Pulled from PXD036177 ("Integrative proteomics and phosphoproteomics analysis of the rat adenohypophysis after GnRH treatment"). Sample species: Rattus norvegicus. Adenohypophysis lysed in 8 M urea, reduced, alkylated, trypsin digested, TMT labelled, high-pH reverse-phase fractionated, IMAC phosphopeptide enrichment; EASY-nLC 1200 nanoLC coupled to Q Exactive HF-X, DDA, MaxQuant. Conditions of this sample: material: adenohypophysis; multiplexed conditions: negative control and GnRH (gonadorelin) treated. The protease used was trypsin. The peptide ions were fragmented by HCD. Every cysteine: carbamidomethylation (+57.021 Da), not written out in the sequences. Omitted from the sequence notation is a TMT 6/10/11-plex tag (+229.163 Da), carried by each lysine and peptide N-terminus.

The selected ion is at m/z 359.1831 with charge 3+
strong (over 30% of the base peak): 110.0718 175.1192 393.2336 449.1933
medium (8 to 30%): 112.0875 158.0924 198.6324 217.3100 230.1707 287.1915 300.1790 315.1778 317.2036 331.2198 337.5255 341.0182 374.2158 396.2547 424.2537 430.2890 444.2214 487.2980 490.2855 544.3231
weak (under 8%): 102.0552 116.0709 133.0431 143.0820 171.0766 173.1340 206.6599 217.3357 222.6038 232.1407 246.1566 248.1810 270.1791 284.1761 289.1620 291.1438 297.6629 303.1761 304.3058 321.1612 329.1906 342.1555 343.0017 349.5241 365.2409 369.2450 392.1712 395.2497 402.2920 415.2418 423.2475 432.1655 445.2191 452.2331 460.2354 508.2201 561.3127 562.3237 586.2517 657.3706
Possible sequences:
1) YPHGGCR (near certain, 98%)
Elemental formula: C43[13C]4H71N14[15N]O12S
Intensity explained: 46%
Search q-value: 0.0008
Order taken from the database: G5-C6
Matched peaks: 110.07 [immonium H], 112.09 [immonium R-NH3], 133.04 [immonium C(cam)], 158.09 [y(1)-NH3], 175.12 [y(1)], 230.17 [cleaved tag], 342.16 [y(6)^2], 365.24 [a(1)], 392.17 [y(3)], 393.23 [b(1)], 432.17 [y(4)-NH3], 449.19 [y(4)], 490.29 [b(2)], 586.25 [y(5)]